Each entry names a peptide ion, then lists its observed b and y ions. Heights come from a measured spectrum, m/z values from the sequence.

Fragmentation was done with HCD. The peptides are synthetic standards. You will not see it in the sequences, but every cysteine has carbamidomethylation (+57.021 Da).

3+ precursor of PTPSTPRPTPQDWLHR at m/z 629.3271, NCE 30
[175.119,0.048] (y1)
[199.108,0.176] (b2)
[312.178,0.005] (y2)
[425.262,0.006] (y3)
[468.251,0.006] (b9++)
[476.243,0.009] (y7++)
[611.341,0.075] (y4)
[701.871,0.076] (y11++)
[726.368,0.007] (y5)
[737.394,0.006] (b7)
[752.394,0.062] (y12++)
[795.910,0.138] (y13++)
[844.437,1.000] (y14++)
[894.961,0.066] (y15++)
[1149.580,0.006] (y9)

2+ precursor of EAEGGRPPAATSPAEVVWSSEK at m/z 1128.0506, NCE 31
[147.113,0.299] (y1)
[276.155,0.183] (y2)
[330.130,0.048] (b3)
[363.187,0.511] (y3)
[450.219,1.000] (y4)
[562.770,0.056] (b12++)
[600.274,0.604] (b6)
[636.299,0.997] (y5)
[646.815,0.097] (b14++)
[711.336,0.514] (b15++)
[735.367,0.455] (y6)
[760.871,0.278] (b16++)
[810.405,0.142] (b17++)
[828.417,0.116] (y16++)
[834.436,0.136] (y7)
[865.416,0.105] (b9)
[903.444,0.125] (b18++)
[936.453,0.137] (b10)
[946.961,0.066] (b19++)
[963.478,0.254] (y8)
[963.489,0.254] (y19++)
[1028.011,0.080] (y20++)
[1037.501,0.169] (b11)
[1063.529,0.073] (y21++)
[1124.533,0.435] (b12)
[1131.568,0.205] (y10)
[1218.600,0.061] (y11)
[1292.623,0.111] (b14)
[1421.666,0.356] (b15)
[1520.734,0.277] (b16)
[1619.802,0.515] (b17)
[1655.828,0.199] (y16)
[1892.914,0.105] (b19)

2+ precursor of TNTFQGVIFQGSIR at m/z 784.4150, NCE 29
[175.119,0.074] (y1)
[216.098,0.325] (b2)
[288.203,0.029] (y2)
[317.146,0.313] (b3)
[375.235,0.031] (y3)
[432.257,0.175] (y4)
[464.214,0.061] (b4)
[552.812,0.049] (y10++)
[560.315,0.151] (y5)
[592.273,0.059] (b5)
[626.346,0.028] (y11++)
[649.294,0.041] (b6)
[676.870,0.020] (y12++)
[707.383,0.535] (y6)
[748.362,0.054] (b7)
[820.468,0.713] (y7)
[861.446,0.025] (b8)
[919.536,0.170] (y8)
[976.557,1.000] (y9)
[1104.616,0.599] (y10)
[1251.684,0.244] (y11)
[1352.732,0.113] (y12)

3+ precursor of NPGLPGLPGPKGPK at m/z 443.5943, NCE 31
[147.113,0.119] (y1)
[212.103,0.072] (b2)
[244.166,0.028] (y2)
[269.124,0.175] (b3)
[301.187,0.058] (y3)
[340.708,0.558] (y7++)
[382.208,0.158] (b4)
[397.250,0.062] (y8++)
[425.761,0.036] (y9++)
[474.287,1.000] (y10++)
[526.335,0.069] (y5)
[530.829,0.063] (y11++)
[559.340,0.077] (y12++)
[583.356,0.147] (y6)
[607.866,0.026] (y13++)
[680.409,0.950] (y7)
[793.493,0.037] (y8)
[850.515,0.098] (y9)
[947.567,0.077] (y10)

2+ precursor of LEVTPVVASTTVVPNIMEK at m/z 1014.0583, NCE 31
[147.113,0.056] (y1)
[243.134,0.386] (b2)
[276.155,0.020] (y2)
[342.202,0.208] (b3)
[407.196,0.103] (y3)
[443.250,0.189] (b4)
[520.280,0.023] (y4)
[639.371,0.084] (b6)
[731.376,1.000] (y6)
[738.440,0.065] (b7)
[792.937,0.082] (y15++)
[809.477,0.048] (b8)
[830.444,0.311] (y7)
[843.461,0.013] (y16++)
[896.509,0.020] (b9)
[929.512,0.112] (y8)
[1030.560,0.167] (y9)
[1131.608,0.114] (y10)
[1218.640,0.270] (y11)
[1289.677,0.354] (y12)
[1388.745,0.144] (y13)
[1584.867,0.186] (y15)

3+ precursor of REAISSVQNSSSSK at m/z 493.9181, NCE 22
[147.113,0.033] (y1)
[234.145,0.037] (y2)
[235.640,0.027] (b4++)
[321.177,0.062] (y3)
[322.672,0.043] (b6++)
[357.188,0.060] (b3)
[369.175,0.354] (y7++)
[372.206,0.162] (b7++)
[408.209,0.126] (y4)
[418.709,0.159] (y8++)
[436.235,0.103] (b8++)
[462.225,0.036] (y9++)
[470.272,0.187] (b4)
[495.241,0.226] (y5)
[505.741,0.054] (y10++)
[536.773,0.073] (b10++)
[557.304,0.129] (b5)
[609.284,0.884] (y6)
[644.336,0.864] (b6)
[737.342,1.000] (y7)
[743.405,0.458] (b7)
[836.411,0.081] (y8)
[871.463,0.059] (b8)
[923.443,0.032] (y9)

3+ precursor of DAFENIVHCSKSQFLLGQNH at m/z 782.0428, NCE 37
[156.077,1.000] (y1)
[187.071,0.219] (b2)
[270.120,0.261] (y2)
[334.140,0.168] (b3)
[398.178,0.050] (y3)
[455.200,0.336] (y4)
[463.182,0.104] (b4)
[568.284,0.234] (y5)
[577.225,0.064] (b5)
[681.368,0.122] (y6)
[690.309,0.071] (b6)
[709.846,0.034] (y12++)
[778.375,0.126] (y13++)
[827.910,0.044] (y14++)
[828.436,0.120] (y7)
[1043.527,0.061] (y9)
[1258.654,0.025] (y11)

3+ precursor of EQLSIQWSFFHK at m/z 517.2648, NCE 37
[147.113,0.303] (y1)
[258.108,0.336] (b2)
[284.172,0.999] (y2)
[333.174,0.090] (y5++)
[371.193,0.087] (b3)
[431.240,0.460] (y3)
[458.225,0.132] (b4)
[546.785,0.031] (y8++)
[571.309,0.035] (b5)
[578.309,0.332] (y4)
[590.301,0.044] (y9++)
[665.341,0.960] (y5)
[851.420,1.000] (y6)
[979.478,0.264] (y7)
[1092.562,0.061] (y8)
[1179.595,0.057] (y9)

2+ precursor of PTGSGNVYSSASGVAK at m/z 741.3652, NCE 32
[147.113,0.372] (y1)
[199.108,0.394] (b2)
[218.150,0.454] (y2)
[256.129,0.144] (b3)
[317.218,0.092] (y3)
[343.161,0.138] (b4)
[374.240,0.144] (y4)
[461.272,0.184] (y5)
[514.226,0.194] (b6)
[532.309,0.138] (y6)
[613.294,0.277] (b7)
[619.341,0.250] (y7)
[706.373,0.481] (y8)
[869.436,1.000] (y9)
[968.505,0.286] (y10)
[1082.548,0.069] (y11)
[1139.569,0.205] (y12)
[1226.601,0.115] (y13)
[1283.623,0.355] (y14)
[1384.670,0.206] (y15)

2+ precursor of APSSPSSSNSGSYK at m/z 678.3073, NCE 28
[147.113,0.067] (y1)
[169.097,0.310] (b2)
[256.129,0.112] (b3)
[343.161,0.367] (b4)
[507.230,0.431] (y10++)
[550.746,0.164] (y11++)
[642.789,0.837] (y13++)
[829.369,0.119] (y8)
[916.401,0.096] (y9)
[1013.453,1.000] (y10)
[1100.485,0.231] (y11)
[1187.517,0.353] (y12)

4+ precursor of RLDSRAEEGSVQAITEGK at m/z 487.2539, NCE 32
[147.113,0.079] (y1)
[204.134,0.211] (y2)
[217.616,0.011] (y4++)
[274.158,0.028] (y5++)
[309.676,0.010] (y6++)
[314.680,0.014] (b5++)
[333.177,0.085] (y3)
[373.706,0.010] (y7++)
[385.219,0.084] (b3)
[414.720,0.032] (b7++)
[434.225,0.370] (y4)
[467.236,0.010] (b13+++)
[479.241,0.070] (b8++)
[507.752,0.152] (b9++)
[547.309,0.216] (y5)
[551.268,1.000] (b10++)
[597.302,0.011] (y17+++)
[600.802,0.499] (b11++)
[618.346,0.380] (y6)
[664.831,0.365] (b12++)
[700.350,0.172] (b13++)
[746.404,0.091] (y7)

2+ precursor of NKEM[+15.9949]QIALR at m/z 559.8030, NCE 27
[175.119,0.231] (y1)
[243.145,0.370] (b2)
[288.203,0.101] (y2)
[359.240,0.283] (y3)
[372.188,0.266] (b3)
[374.213,0.012] (y6++)
[438.734,0.011] (y7++)
[472.324,0.122] (y4)
[502.781,0.689] (y8++)
[519.223,0.031] (b4)
[600.383,0.194] (y5)
[647.282,0.026] (b5)
[747.418,0.427] (y6)
[760.366,0.074] (b6)
[831.403,0.041] (b7)
[876.461,1.000] (y7)
[944.487,0.057] (b8)